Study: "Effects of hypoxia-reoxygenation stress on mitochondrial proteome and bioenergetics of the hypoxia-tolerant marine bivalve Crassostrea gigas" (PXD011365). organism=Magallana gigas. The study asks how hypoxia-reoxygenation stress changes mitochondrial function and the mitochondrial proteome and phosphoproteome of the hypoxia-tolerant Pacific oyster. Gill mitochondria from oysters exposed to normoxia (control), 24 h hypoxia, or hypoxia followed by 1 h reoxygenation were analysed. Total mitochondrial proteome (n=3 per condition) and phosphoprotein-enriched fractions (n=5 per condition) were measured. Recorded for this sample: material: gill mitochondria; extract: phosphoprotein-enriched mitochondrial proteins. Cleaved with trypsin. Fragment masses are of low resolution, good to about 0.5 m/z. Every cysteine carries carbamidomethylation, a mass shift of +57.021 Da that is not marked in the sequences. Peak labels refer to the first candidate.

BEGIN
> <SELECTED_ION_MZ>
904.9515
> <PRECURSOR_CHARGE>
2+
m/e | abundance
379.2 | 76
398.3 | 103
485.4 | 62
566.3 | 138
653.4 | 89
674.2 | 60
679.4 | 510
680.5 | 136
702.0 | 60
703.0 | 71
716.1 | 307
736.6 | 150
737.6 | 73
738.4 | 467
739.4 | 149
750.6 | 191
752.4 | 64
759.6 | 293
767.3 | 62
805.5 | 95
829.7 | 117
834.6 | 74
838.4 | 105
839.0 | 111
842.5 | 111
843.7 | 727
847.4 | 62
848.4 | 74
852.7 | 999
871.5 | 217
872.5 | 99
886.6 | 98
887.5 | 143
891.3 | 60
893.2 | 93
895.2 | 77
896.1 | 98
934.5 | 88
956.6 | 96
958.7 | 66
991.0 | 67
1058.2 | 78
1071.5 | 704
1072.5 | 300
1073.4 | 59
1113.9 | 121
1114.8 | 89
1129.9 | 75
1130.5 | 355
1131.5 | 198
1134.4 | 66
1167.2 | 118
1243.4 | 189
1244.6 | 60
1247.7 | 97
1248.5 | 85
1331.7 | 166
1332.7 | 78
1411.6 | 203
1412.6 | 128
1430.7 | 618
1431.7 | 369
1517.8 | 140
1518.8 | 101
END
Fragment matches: y3 +SWS (379.2); y6 +PYV (738.4); y10 (1130.5); y11 +I (1243.4); y13 +PA (1411.6); b3 +RQL (398.3); b5 +PA (566.3); b6 +I (679.4); b7 +G (736.6); b9 +YG (956.6); b10 +D (1071.5); b12 +PY (1331.7); b13 +V (1430.7); b13++ (716.1); b14 +S (1517.8); b14++ (759.6); b15++ +W (852.7); a8 (871.5); parent-H2O++ (896.1); b6 isotope (680.5); b7 isotope (737.6); y6 isotope (739.4); b10 isotope (1072.5); y10 isotope (1131.5); y11 isotope (1244.6); b12 isotope (1332.7); y13 isotope (1412.6); b13 isotope (1431.7); b14 isotope (1518.8)
Potential peptides:
#1 RQLPAIGYGDPYVSWS - 99%
Error: -0.5 ppm; Bond coverage: 10 of 15; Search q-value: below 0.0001; Precursor neutral mass: 1807.888 Da; Residues the ladder does not order: R1-L3, P4-A5, Y8-G9, P11-Y12